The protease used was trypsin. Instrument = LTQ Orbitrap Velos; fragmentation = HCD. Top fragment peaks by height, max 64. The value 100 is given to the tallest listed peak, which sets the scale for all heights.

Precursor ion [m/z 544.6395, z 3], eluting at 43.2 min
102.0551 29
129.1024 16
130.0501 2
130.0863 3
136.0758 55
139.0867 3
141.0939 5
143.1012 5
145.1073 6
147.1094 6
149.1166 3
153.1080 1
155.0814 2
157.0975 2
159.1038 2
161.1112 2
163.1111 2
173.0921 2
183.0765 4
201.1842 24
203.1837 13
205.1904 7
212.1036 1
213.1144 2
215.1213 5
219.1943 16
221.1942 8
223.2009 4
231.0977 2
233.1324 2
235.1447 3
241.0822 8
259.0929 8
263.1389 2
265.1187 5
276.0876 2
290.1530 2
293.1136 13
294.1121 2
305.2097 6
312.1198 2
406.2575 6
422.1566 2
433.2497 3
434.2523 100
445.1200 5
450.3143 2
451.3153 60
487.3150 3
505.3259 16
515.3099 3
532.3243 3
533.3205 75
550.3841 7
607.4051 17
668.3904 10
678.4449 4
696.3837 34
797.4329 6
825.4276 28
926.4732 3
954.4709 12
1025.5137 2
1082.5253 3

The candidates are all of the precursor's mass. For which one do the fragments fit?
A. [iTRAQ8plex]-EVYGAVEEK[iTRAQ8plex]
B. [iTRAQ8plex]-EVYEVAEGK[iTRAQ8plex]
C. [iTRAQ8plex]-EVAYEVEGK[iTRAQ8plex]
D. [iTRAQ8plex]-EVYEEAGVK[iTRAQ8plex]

Choose D, [iTRAQ8plex]-EVYEEAGVK[iTRAQ8plex].

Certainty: secure
Fragment matches: 102.06: Imm-E | 129.10: int GV-CO | 136.08: Imm-Y | 157.10: int GV | 231.10: int EE-CO | 235.14: int VY-CO | 241.08: int EE-H2O | 259.09: int EE | 263.14: int VY | 265.12: int YE-CO | 293.11: int YE | 294.11: int YE 13C | 305.21: tag ion | 406.26: a1 | 422.16: int YEE | 434.25: b1 | 451.32: y1 | 505.33: a2 | 515.31: b2-H2O | 533.32: b2 | 550.38: y2 | 607.41: y3 | 668.39: a3 | 678.44: y4 | 696.38: b3 | 797.43: a4 | 825.43: b4 | 926.47: a5 | 954.47: b5 | 1025.51: b6 | 1082.53: b7